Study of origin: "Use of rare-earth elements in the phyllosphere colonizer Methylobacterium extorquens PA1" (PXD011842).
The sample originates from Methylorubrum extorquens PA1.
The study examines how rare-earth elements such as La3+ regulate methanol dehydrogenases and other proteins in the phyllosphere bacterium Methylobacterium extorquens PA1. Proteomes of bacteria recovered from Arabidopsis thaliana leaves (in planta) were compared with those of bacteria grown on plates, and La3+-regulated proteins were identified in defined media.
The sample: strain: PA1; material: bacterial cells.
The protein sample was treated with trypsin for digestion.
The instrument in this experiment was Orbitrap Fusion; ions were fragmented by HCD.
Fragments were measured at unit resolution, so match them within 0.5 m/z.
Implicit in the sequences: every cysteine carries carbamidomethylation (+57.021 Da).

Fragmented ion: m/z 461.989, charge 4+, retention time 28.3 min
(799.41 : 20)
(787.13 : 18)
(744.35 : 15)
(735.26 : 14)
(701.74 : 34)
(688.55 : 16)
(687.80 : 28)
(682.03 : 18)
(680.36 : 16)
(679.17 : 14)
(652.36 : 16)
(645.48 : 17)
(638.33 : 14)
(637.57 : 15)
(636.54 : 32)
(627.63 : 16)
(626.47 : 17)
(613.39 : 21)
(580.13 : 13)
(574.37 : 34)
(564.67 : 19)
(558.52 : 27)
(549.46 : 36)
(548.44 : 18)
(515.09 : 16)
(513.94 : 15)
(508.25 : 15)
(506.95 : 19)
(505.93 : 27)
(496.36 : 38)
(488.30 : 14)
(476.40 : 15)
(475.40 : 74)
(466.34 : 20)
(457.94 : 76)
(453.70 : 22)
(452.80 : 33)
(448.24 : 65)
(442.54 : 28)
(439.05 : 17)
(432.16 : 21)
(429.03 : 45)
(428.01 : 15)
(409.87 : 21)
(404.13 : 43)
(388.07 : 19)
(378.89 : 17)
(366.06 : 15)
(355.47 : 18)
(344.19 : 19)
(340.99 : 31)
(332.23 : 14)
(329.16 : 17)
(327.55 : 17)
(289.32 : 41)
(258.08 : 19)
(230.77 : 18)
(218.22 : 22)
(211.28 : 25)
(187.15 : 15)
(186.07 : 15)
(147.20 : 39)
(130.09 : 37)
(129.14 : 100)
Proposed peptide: KAEHEGFKVMNVADAAK
Confidence: 99%
Mods: none
Share of listed intensity explained: 32%
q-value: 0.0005
Protein: Ketol-acid reductoisomerase (NADP(+)) (ilvC, A9VZF3)
Location: 56-72
Taxon: Methylorubrum extorquens
Order taken from the database: K1-A2, E5-G6, K8-V9, M10-N11
Assigned peaks: 129.14 y1-18 | 147.20 y1 | 218.22 y2 | 289.32 y3 | 329.16 b3 | 404.13 y4 | 466.34 b4 | 475.40 y5 | 476.40 y5 isotope | 513.94 b9(2+) | 549.46 y15(3+) | 574.37 y6 | 636.54 b11(2+) | 652.36 b6 | 799.41 b7